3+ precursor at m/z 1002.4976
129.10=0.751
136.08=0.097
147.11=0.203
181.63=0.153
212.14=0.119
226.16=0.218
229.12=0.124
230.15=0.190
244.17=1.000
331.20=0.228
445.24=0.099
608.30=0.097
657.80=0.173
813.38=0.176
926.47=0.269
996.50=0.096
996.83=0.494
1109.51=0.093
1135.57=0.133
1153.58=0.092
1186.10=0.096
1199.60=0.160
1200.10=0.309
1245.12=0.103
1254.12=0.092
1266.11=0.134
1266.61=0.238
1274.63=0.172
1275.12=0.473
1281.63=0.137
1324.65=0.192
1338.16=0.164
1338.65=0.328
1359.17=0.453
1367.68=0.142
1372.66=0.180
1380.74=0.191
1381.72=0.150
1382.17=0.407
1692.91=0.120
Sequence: LDTKPVSRPVASEPVDREYEEYNSPK - strong
Molecular formula: C131H205N35O46
Precursor mass error: -2.3 ppm
Backbone bonds with an ion: 9 of 25
Annotation:
129.10=0.751 <y1-18>
136.08=0.097 <Imm-Y>
147.11=0.203 <y1>
181.63=0.153 <?>
212.14=0.119 <TK-18 internal>
226.16=0.218 <y2-18>
229.12=0.124 <b2>
230.15=0.190 <TK internal>
244.17=1.000 <y2>
331.20=0.228 <y3>
445.24=0.099 <y4>
608.30=0.097 <y5>
657.80=0.173 <y10^2>
813.38=0.176 <y13^2>
926.47=0.269 <y24^3>
996.50=0.096 <parent-18^3>
996.83=0.494 <parent-17^3>
1109.51=0.093 <?>
1135.57=0.133 <?>
1153.58=0.092 <?>
1186.10=0.096 <?>
1199.60=0.160 <b21^2>
1200.10=0.309 <b21^2 iso1>
1245.12=0.103 <?>
1254.12=0.092 <?>
1266.11=0.134 <y22-17^2>
1266.61=0.238 <y22-17^2 iso1>
1274.63=0.172 <y22^2>
1275.12=0.473 <y22^2 iso1>
1281.63=0.137 <?>
1324.65=0.192 <?>
1338.16=0.164 <b23^2>
1338.65=0.328 <b23^2 iso1>
1359.17=0.453 <?>
1367.68=0.142 <?>
1372.66=0.180 <b24-18^2>
1380.74=0.191 <b13>
1381.72=0.150 <?>
1382.17=0.407 <?>
1692.91=0.120 <?>

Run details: The sample under study is from Arabidopsis thaliana. Proteins were subjected to digestion with trypsin. Spectra were recorded on Orbitrap Fusion using HCD fragmentation.